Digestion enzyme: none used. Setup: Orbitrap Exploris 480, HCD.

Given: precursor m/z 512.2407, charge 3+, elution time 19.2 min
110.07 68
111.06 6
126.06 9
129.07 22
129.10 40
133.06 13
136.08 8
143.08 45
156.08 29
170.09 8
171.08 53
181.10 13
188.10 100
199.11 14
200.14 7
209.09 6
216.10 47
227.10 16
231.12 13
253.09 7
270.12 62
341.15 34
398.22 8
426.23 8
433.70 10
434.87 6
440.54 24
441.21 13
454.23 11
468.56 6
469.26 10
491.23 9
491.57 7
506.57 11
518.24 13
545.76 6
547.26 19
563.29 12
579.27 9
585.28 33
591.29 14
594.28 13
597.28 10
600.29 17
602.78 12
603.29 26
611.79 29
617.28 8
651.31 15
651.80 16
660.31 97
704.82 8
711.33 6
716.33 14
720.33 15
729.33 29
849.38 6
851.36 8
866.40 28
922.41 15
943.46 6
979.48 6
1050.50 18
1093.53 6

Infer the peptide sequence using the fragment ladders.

Precursor: m/z 512.2407; charge: 3+; neutral mass: 1533.700 Da.

y series, reading in from the C-terminus, initial value water plus a proton (19.018):
y1 133.06: +114.04 = N
y2 270.12: +137.06 = H
y3 398.22: +128.10 = K
y4 469.26: +71.04 = A
y5 600.29: +131.03 = M
y6 729.33: +129.04 = E
y7 866.40: +137.07 = H
y8 979.48: +113.08 = L/I
y9 1093.53: +114.05 = N
From the last y ion to the intact peptide (MH+): 441.18 = a gap, left open

So far the sequence reads {441.18}NLHEMAKHN, with masses in place of the unread parts. L stands for leucine or isoleucine, which have the same mass.

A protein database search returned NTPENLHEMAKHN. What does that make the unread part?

441.18 = NTPE (calculated 441.186)
Total: 1533.699 Da calculated, 1533.700 Da from the precursor.

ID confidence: 0.99
Fragment ions:
immonium H: 110.07
y1: 133.06
int. TP-H2O: 181.10
a2: 188.10
int. TP: 199.11
int. AK: 200.14
int. PE-H2O: 209.09
b2: 216.10
int. PE: 227.10
y2-NH3: 253.09
y2: 270.12
int. PEN: 341.15
y3: 398.22
y7++: 433.70
y11+++: 440.54
int. PENL: 454.23
y4: 469.26
precursor-NH3+++: 506.57
y9++: 547.26
int. PENLH: 591.29
y5: 600.29
y10-H2O++: 602.78
y10++: 611.79
b6-H2O: 651.31
y11-NH3++: 651.80
y11++: 660.31
y6-H2O: 711.33
int. PENLHE: 720.33
y6: 729.33
y7-NH3: 849.38
y7: 866.40
y8: 979.48
y9: 1093.53